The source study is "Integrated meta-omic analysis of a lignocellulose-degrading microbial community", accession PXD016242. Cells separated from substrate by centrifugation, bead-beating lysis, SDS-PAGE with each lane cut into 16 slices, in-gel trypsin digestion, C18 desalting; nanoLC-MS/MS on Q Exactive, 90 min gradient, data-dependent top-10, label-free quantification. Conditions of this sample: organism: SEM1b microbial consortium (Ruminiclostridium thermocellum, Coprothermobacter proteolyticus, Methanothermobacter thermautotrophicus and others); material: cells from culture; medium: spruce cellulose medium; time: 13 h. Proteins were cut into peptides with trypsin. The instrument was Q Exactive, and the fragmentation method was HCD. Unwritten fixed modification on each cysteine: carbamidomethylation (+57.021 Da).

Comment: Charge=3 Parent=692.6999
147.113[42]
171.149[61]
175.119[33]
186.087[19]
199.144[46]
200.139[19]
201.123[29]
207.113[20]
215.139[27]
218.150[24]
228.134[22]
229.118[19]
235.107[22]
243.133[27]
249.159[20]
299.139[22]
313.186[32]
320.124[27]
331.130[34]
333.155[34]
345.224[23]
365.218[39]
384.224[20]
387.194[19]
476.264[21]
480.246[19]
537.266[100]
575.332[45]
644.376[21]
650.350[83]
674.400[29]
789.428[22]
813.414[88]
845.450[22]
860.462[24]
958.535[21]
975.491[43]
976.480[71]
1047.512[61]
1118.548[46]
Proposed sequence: VVNAFLSNIAAYYIGDFAK
How sure: 99%
Formula: C99H146N22O27; Precursor error: +2.5 ppm; Explained intensity: 71%; Backbone bonds with an ion: 15 of 18; From protein: Metal dependent phosphohydrolase (Cthe_0898, A3DDV3); Position in protein: 284-302; Organism: Acetivibrio thermocellus; Measured neutral mass: 2075.078 Da; Order not shown by the fragments: F5-L6, S7-N8
Explained peaks:
147.113 → y1
171.149 → a2
186.087 → NA internal
199.144 → b2
200.139 → y2-H2O
201.123 → y2-NH3
207.113 → AY-CO internal
218.150 → y2
228.134 → NI internal
235.107 → AY internal
313.186 → b3
320.124 → GDF internal
333.155 → NAF internal
365.218 → y3
384.224 → b4
480.246 → y4
537.266 → y5
644.376 → b6
650.350 → y6
813.414 → y7
845.450 → b8
958.535 → b9
976.480 → y8
1047.512 → y9
1118.548 → y10